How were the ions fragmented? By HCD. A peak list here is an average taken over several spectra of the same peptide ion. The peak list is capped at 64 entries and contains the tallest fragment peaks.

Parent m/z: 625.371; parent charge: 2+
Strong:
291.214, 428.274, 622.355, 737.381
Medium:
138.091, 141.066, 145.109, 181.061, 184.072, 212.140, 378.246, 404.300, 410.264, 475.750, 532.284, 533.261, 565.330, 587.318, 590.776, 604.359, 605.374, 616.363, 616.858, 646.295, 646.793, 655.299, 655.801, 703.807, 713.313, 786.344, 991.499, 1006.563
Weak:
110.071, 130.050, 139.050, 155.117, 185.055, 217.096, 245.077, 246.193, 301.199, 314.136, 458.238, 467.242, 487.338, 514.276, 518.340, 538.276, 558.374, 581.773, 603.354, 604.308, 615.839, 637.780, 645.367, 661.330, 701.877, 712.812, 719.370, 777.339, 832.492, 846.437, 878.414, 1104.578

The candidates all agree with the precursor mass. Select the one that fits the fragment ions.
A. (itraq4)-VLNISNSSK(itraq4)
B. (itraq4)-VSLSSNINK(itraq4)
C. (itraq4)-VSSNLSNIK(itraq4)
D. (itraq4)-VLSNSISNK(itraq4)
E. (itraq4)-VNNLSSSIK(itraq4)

C, peptide (itraq4)-VSSNLSNIK(itraq4). Matched b and y ions by option: 3 for A, 3 for B, 9 for C, 4 for D and 4 for E.

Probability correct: 0.99
Fragment matches: 291.21 y1+; 404.30 y2+; 518.34 y3+; 605.37 y4+; 832.49 y6+; 1006.56 y8+; 532.28 b4+; 645.37 b5+; 846.44 b7+; 514.28 b4-H2O+; 616.36 parent-H2O++; 616.86 parent-NH3++; 145.11 cleaved tag